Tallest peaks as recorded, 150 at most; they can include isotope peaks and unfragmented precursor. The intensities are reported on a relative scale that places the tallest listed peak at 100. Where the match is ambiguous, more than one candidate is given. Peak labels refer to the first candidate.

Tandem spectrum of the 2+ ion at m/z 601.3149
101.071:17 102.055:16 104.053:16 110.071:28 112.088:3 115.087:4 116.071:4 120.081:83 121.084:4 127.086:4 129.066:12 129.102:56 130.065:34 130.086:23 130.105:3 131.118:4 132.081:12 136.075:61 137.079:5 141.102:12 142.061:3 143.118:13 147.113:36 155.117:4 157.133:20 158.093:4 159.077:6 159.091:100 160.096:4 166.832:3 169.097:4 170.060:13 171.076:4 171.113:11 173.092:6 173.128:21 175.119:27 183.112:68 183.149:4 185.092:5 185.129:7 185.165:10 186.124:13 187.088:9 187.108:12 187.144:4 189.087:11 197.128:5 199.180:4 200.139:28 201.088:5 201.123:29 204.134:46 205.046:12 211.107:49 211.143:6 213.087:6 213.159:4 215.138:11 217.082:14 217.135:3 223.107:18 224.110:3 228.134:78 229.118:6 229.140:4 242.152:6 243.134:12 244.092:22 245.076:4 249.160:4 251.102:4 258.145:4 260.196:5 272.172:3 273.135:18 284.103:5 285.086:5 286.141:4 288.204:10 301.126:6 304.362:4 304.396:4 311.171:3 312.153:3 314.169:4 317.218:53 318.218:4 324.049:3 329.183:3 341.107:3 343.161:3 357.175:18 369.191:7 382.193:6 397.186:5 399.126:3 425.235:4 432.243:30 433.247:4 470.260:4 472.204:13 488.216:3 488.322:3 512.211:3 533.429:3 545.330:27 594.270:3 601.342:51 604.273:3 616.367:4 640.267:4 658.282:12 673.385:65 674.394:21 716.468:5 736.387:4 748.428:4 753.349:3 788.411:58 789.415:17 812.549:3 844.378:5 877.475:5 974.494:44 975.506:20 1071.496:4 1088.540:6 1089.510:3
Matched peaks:
| m/z | ion |
|---|---|
| 147.113 | y1 |
| 204.134 | y2 |
| 317.218 | y3 |
| 432.243 | y4 |
| 545.330 | y5 |
| 616.367 | y6 |
| 673.385 | y7 |
| 788.411 | y8 |
| 974.494 | y9 |
| 1088.540 | y10 |
| 228.134 | b2 |
| 129.102 | y1-H2O |
| 130.086 | y1-NH3 |
| 186.124 | y2-H2O |
| 187.108 | y2-NH3 |
| 211.107 | b2-NH3 |
| 397.186 | b3-NH3 |
| 512.211 | b4-NH3 |
| 640.267 | b6-NH3 |
| 753.349 | b7-NH3 |
| 200.139 | a2 |
| 101.071 | internal-GA-CO |
| 129.066 | internal-GA |
| 143.118 | internal-LG-CO |
| 157.133 | internal-AL-CO |
| 171.113 | internal-LG |
| 185.129 | internal-AL |
| 201.123 | internal-LD-CO |
| 229.118 | internal-LD |
| 242.152 | internal-GAL |
| 244.092 | internal-DGA |
| 286.141 | internal-DLG |
| 357.175 | internal-DGAL |
| 159.091 | W immonium |
| 130.105 | y1-H2O iso1 |
| 160.096 | W immonium iso1 |
| 229.140 | b2 iso1 |
| 433.247 | y4 iso1 |
| 674.394 | y7 iso1 |
| 789.415 | y8 iso1 |
| 975.506 | y9 iso1 |
Peptide: LNWDGALDLGK (very strong)
Mods: none | Formula: C54H84N14O17 | Calculated monoisotopic mass: 1200.6139 Da | Precursor error: +1.1 ppm | Share of listed intensity explained: 54% | Bonds covered: 10 of 10 | Protein: Glycerate dehydrogenase (PCOR1329_LOCUS23278, A0ABN9RSF5) | Protein positions: 12-22 | Measured neutral mass: 1200.615 Da

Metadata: The sample was taken from Prorocentrum donghaiense. Experimental condition: material: cells (field phytoplankton); setting: coastal sea, dinoflagellate bloom area; extract: tryptic peptides, high-pH reversed-phase fraction. The protease here was trypsin. Run on Q Exactive HF, fragmented with HCD.